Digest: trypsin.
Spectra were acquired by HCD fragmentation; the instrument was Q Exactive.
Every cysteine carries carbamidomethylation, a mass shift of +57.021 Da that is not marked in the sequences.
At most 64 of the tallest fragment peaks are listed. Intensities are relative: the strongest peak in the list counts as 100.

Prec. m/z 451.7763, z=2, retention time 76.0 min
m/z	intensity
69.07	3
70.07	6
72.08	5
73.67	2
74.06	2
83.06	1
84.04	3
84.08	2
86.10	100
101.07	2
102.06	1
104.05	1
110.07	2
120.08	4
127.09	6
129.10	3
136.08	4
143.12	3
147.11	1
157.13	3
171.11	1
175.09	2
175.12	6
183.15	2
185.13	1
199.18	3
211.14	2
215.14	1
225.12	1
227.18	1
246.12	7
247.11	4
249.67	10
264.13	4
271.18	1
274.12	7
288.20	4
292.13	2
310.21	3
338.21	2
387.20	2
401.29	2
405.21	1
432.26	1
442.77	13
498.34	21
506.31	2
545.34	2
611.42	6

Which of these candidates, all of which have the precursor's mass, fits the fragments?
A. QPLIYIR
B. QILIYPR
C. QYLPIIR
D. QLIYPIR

It is C, QYLPIIR. b and y ion matches: 2 for A, 1 for B, 8 for C and 2 for D.

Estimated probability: 99%
Matched peaks: 175.12 y(1); 288.20 y(2); 401.29 y(3); 498.34 y(4); 249.67 y(4)++; 611.42 y(5); 292.13 b(2); 405.21 b(3); 271.18 y(2)-NH3; 274.12 b(2)-H2O; 387.20 b(3)-H2O; 101.07 a(1); 264.13 a(2); 442.77 parent-H2O++; 183.15 int. LP-CO; 199.18 int. II-CO; 211.14 int. LP; 227.18 int. II; 70.07 imm. P; 84.04 imm. Q-NH3; 86.10 imm. L/I; 136.08 imm. Y